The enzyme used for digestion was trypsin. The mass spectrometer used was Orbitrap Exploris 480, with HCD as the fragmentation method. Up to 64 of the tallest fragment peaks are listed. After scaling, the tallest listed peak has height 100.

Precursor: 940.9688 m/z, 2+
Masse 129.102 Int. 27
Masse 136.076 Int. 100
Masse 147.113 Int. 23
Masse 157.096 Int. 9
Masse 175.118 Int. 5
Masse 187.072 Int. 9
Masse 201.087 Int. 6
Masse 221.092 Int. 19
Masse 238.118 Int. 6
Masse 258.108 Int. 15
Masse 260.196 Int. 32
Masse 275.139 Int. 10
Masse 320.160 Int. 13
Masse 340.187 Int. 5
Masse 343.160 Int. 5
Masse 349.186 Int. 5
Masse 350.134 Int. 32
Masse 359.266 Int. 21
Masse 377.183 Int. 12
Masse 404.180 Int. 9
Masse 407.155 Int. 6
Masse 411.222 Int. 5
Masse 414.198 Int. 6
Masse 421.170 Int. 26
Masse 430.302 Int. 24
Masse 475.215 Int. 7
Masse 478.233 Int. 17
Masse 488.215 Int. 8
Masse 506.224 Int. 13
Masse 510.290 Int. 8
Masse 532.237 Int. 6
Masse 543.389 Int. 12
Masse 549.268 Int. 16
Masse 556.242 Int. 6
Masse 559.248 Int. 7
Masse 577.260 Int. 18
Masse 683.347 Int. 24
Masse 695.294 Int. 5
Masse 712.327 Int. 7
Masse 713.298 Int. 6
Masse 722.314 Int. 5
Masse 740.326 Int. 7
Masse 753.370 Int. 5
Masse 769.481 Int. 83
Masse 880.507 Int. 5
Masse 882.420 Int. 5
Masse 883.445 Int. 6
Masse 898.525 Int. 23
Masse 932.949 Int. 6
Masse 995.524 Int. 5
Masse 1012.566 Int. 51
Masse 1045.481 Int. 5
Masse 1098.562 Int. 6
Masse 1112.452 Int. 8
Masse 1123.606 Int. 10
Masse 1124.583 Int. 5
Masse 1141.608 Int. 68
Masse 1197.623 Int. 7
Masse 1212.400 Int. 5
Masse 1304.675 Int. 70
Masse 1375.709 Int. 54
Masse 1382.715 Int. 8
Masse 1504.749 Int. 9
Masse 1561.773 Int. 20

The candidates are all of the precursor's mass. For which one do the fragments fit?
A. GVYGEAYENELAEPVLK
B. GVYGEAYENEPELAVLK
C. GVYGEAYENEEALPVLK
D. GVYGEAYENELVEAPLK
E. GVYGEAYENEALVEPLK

B

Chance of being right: 0.99
Assigned peaks: 147.113 = y1 +K | 260.196 = y2 +L | 359.266 = y3 +V | 430.302 = y4 +A | 543.389 = y5 +L | 769.481 = y7 +PE | 898.525 = y8 +E | 1012.566 = y9 +N | 1141.608 = y10 +E | 1304.675 = y11 +Y | 1375.709 = y12 +A | 1504.749 = y13 +E | 1561.773 = y14 +G | 157.096 = b2 +GV | 320.160 = b3 +Y | 377.183 = b4 +G | 506.224 = b5 +E | 577.260 = b6 +A | 740.326 = b7 +Y | 1112.452 = b10 +ENE | 880.507 = y8-18 | 1123.606 = y10-18 | 1124.583 = y10-17 | 488.215 = b5-18 | 559.248 = b6-18 | 722.314 = b7-18 | 129.102 = a2 | 349.186 = a4 | 478.233 = a5 | 549.268 = a6 | 712.327 = a7 | 187.072 = internal GE | 201.087 = internal EA | 221.092 = internal YG | 258.108 = internal GEA | 340.187 = internal PEL | 350.134 = internal YGE | 407.155 = internal YEN | 411.222 = internal PELA | 421.170 = internal YGEA | 510.290 = internal PELAV | 136.076 = immonium Y